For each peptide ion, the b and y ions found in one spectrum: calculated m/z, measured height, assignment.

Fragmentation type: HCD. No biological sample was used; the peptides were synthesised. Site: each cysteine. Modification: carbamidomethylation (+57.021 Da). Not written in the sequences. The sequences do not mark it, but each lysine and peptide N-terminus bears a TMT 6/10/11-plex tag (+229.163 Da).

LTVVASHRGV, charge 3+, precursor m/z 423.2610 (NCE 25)
234.638 9 y4++
278.154 23 y5++
313.672 35 y6++
331.209 6 y3
343.254 3 b1
363.206 21 y7++
444.302 31 b2
468.268 19 y4
543.370 100 b3
555.300 48 y5
626.337 60 y6
642.439 29 b4
713.476 7 b5
725.405 8 y7
800.508 1 b6

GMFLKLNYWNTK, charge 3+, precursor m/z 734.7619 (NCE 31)
376.276 60 y1
518.325 20 b5++
574.867 40 b6++
591.366 40 y3
631.888 80 b7++
713.420 100 b8++
777.446 40 y4
806.460 40 b9++
863.481 20 b10++
940.509 20 y5
1054.552 20 y6

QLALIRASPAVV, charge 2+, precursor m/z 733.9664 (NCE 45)
118.086 2 y1
217.155 12 y2
358.229 83 b1
385.245 12 y4
462.813 18 b6++
471.313 40 b2
541.848 5 b8++
542.350 82 b3
590.374 4 b9++
625.893 14 b10++
655.434 100 b4
675.427 3 b11++
699.415 6 y7
768.518 33 b5
812.499 6 y8
925.583 7 y9
996.620 13 y10
1109.704 16 y11
1250.778 3 b10